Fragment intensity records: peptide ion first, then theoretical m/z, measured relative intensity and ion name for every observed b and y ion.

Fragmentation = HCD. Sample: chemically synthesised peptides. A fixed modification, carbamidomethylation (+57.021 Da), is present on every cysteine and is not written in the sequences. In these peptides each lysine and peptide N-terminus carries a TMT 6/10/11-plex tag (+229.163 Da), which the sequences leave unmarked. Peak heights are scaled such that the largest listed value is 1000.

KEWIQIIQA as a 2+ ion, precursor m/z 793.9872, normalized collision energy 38
218.114 | 30 [y2]
331.198 | 10 [y3]
508.321 | 170 [b4++]
572.340 | 1000 [y5]
587.428 | 20 [b1]
628.892 | 370 [b6++]
685.424 | 100 [y6]
716.471 | 30 [b2]
749.463 | 30 [b8++]
902.550 | 40 [b3]
1015.634 | 40 [b4]
1143.693 | 80 [b5]
1256.777 | 30 [b6]
1369.861 | 10 [b7]

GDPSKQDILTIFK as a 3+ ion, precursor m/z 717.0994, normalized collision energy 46
287.192 | 110 [b1]
376.276 | 290 [y1]
402.219 | 1000 [b2]
472.284 | 40 [b5++]
499.271 | 10 [b3]
523.344 | 350 [y2]
536.314 | 50 [b6++]
586.303 | 60 [b4]
593.827 | 770 [b7++]
636.428 | 120 [y3]
650.369 | 140 [b8++]
706.911 | 60 [b9++]
737.476 | 140 [y4]
757.435 | 50 [b10++]
850.560 | 90 [y5]
874.540 | 30 [y11++]
963.644 | 60 [y6]
1078.671 | 30 [y7]
1186.647 | 50 [b7]

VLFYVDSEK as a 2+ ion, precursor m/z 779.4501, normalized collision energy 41
329.239 | 1000 [b1]
376.276 | 380 [y1]
442.323 | 720 [b2]
505.318 | 100 [y2]
589.391 | 480 [b3]
592.350 | 460 [y3]
707.377 | 180 [y4]
752.454 | 200 [b4]
806.446 | 120 [y5]
851.523 | 50 [b5]
966.550 | 110 [b6]
969.509 | 90 [y6]
1053.582 | 20 [b7]
1116.578 | 60 [y7]
1229.661 | 50 [y8]